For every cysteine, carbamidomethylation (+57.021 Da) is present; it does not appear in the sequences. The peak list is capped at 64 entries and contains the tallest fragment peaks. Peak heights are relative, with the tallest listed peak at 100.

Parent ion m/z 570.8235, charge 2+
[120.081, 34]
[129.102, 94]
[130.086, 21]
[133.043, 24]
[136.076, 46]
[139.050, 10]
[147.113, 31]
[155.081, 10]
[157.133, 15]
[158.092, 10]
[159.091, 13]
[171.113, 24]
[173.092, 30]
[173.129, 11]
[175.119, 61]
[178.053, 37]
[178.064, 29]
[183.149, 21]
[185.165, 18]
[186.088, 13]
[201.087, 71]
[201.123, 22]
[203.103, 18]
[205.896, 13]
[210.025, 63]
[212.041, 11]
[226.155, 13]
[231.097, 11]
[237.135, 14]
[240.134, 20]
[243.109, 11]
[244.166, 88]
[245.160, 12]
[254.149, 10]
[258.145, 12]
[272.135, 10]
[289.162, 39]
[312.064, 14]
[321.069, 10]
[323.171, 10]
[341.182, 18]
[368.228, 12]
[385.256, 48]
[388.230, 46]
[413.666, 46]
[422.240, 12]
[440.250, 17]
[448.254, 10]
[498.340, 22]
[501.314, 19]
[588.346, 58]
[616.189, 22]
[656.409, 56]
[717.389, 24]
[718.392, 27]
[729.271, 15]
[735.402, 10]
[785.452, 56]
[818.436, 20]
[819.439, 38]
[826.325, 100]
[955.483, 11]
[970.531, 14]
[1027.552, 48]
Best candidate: IGGQESALPLR
Confidence in the match: very strong
Modified residues: none
Elemental formula: C49H85N15O16
Calculated monoisotopic mass: 1139.6299 Da
Precursor mass error: +2.3 ppm
Backbone bonds with an ion: 7 of 10
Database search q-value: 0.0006
Protein match: 2-oxoglutarate dehydrogenase complex component E1 (OGDH, Q02218)
Protein positions: 194-204
Species: Homo sapiens
Residues the ladder does not order: G3-Q4, S6-A7, P9-L10
Annotated peaks:
m/z 175.119: y1
m/z 385.256: y3
m/z 498.340: y4
m/z 656.409: y6
m/z 785.452: y7
m/z 970.531: y9
m/z 1027.552: y10
m/z 171.113: b2
m/z 158.092: y1-NH3
m/z 368.228: y3-NH3
m/z 448.254: y8-H2O++
m/z 243.109: int(GGQ)

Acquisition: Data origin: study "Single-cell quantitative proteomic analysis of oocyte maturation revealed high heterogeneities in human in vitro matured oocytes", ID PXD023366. organism=Homo sapiens. Experimental condition: material: oocyte (single cell); time: germinal vesicle stage; treatment: none (immature). Proteolysis was carried out with trypsin. Instrument: Q Exactive HF (fragmentation by HCD).